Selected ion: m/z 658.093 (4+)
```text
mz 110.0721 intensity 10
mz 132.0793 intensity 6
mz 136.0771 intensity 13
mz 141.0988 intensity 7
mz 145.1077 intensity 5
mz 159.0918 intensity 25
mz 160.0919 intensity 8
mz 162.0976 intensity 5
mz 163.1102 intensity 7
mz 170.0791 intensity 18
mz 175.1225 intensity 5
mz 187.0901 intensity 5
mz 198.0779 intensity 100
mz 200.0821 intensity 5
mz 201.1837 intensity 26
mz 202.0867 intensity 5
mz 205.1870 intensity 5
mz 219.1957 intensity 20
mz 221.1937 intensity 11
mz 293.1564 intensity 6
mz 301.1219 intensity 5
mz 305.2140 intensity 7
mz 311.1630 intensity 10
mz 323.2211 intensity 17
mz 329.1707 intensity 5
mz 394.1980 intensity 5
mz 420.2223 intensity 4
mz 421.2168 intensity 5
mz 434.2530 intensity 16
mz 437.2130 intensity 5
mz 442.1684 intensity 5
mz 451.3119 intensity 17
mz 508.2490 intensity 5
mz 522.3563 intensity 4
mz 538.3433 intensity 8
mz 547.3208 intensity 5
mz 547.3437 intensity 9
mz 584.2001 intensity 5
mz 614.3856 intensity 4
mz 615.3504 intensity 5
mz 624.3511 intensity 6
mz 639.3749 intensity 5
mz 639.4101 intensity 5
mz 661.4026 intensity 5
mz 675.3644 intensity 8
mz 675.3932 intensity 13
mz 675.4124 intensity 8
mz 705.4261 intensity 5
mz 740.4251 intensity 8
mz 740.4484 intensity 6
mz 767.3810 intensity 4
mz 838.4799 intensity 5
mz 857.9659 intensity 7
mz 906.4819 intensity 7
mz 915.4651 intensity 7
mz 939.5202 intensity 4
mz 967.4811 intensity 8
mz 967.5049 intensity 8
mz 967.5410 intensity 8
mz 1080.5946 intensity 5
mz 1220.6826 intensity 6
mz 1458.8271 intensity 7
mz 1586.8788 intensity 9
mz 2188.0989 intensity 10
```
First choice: [iTRAQ8plex]-EIQYELQSSPPNQATTSK[iTRAQ8plex]
Probability: 0.99
Elemental formula: C100[13C]14H185N29[15N]2O39; Matched intensity: 20%; Measured neutral mass: 2628.343 Da; Stretches of unproven order: Y4-E5, Q7-S9, P10-A14
Ion assignments:
```text
mz 110.0721 intensity 10 = ?
mz 132.0793 intensity 6 = ?
mz 136.0771 intensity 13 = immonium Y
mz 141.0988 intensity 7 = ?
mz 145.1077 intensity 5 = ?
mz 159.0918 intensity 25 = ?
mz 160.0919 intensity 8 = ?
mz 162.0976 intensity 5 = ?
mz 163.1102 intensity 7 = ?
mz 170.0791 intensity 18 = ?
mz 175.1225 intensity 5 = ?
mz 187.0901 intensity 5 = ?
mz 198.0779 intensity 100 = ?
mz 200.0821 intensity 5 = ?
mz 201.1837 intensity 26 = ?
mz 202.0867 intensity 5 = ?
mz 205.1870 intensity 5 = ?
mz 219.1957 intensity 20 = ?
mz 221.1937 intensity 11 = ?
mz 293.1564 intensity 6 = ?
mz 301.1219 intensity 5 = ?
mz 305.2140 intensity 7 = cleaved tag
mz 311.1630 intensity 10 = ?
mz 323.2211 intensity 17 = ?
mz 329.1707 intensity 5 = ?
mz 394.1980 intensity 5 = ?
mz 420.2223 intensity 4 = ?
mz 421.2168 intensity 5 = ?
mz 434.2530 intensity 16 = b1
mz 437.2130 intensity 5 = ?
mz 442.1684 intensity 5 = ?
mz 451.3119 intensity 17 = y1
mz 508.2490 intensity 5 = ?
mz 522.3563 intensity 4 = ?
mz 538.3433 intensity 8 = y2
mz 547.3208 intensity 5 = ?
mz 547.3437 intensity 9 = b2
mz 584.2001 intensity 5 = ?
mz 614.3856 intensity 4 = ?
mz 615.3504 intensity 5 = y9-H2O^2+
mz 624.3511 intensity 6 = y9^2+
mz 639.3749 intensity 5 = ?
mz 639.4101 intensity 5 = y3
mz 661.4026 intensity 5 = ?
mz 675.3644 intensity 8 = ?
mz 675.3932 intensity 13 = b3
mz 675.4124 intensity 8 = ?
mz 705.4261 intensity 5 = ?
mz 740.4251 intensity 8 = ?
mz 740.4484 intensity 6 = y4
mz 767.3810 intensity 4 = ?
mz 838.4799 intensity 5 = ?
mz 857.9659 intensity 7 = ?
mz 906.4819 intensity 7 = ?
mz 915.4651 intensity 7 = ?
mz 939.5202 intensity 4 = ?
mz 967.4811 intensity 8 = ?
mz 967.5049 intensity 8 = b5
mz 967.5410 intensity 8 = ?
mz 1080.5946 intensity 5 = b6
mz 1220.6826 intensity 6 = ?
mz 1458.8271 intensity 7 = ?
mz 1586.8788 intensity 9 = ?
mz 2188.0989 intensity 10 = ?
```

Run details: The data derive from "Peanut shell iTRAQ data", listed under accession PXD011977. The sample was prepared from Arachis hypogaea. Conditions of this sample: run type: fraction series; material: shell; extract: high-pH reversed-phase peptide fraction; itraq channels: mixed treatment conditions. The proteins had been digested by trypsin. Which instrument? TripleTOF 5600.